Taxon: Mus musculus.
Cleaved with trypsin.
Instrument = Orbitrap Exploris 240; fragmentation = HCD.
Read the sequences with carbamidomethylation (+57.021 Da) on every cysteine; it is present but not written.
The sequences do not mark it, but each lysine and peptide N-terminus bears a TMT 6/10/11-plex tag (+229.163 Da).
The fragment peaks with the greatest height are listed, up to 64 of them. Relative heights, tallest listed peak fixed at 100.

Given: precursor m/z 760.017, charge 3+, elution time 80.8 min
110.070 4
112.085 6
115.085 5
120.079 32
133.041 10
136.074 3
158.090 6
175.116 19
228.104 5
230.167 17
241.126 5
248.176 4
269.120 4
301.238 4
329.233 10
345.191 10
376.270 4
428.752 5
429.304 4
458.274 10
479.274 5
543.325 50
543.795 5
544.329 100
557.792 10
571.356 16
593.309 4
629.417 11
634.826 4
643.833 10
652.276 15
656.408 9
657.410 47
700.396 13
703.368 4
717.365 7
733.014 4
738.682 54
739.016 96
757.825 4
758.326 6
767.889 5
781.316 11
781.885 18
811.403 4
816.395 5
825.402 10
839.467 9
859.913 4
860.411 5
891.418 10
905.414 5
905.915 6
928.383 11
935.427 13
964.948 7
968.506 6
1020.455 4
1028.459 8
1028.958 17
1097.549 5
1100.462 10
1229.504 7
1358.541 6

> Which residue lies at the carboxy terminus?
Arginine, R.

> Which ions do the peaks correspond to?
y1+	175.12
b1+	345.19
b2+	458.27
b3+	571.36
b4+	700.40
b5++	428.75
b7++	557.79
b8++	593.31
b9++	643.83
b10++	717.37
b11++	781.89
b12++	825.40
b13++	905.41
y1-NH3+	158.09
y5-CH4SO+	652.28
y7-CH4SO+	928.38
y9-CH4SO+	1100.46
y10-CH4SO+	1229.50
y11-CH4SO+	1358.54
y12-NH3++	781.32
b5-NH3+	839.47
b6-NH3+	968.51
b7-NH3+	1097.55
b9-H2O++	634.83
b12-H2O++	816.40
prec-CH4SO+++	738.68
immonium R-NH3	112.09
immonium F	120.08
immonium C(cam)	133.04
intact tag	230.17
prec-CH4SO+++ isotope	739.02
b13++ isotope	905.92

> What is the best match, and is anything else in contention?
{"DLLEREEATFESCFM[Oxidation]R": 0.99}

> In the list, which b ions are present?
b1, b2, b3, b4, b5, b7, b8, b9, b10, b11, b12 and b13.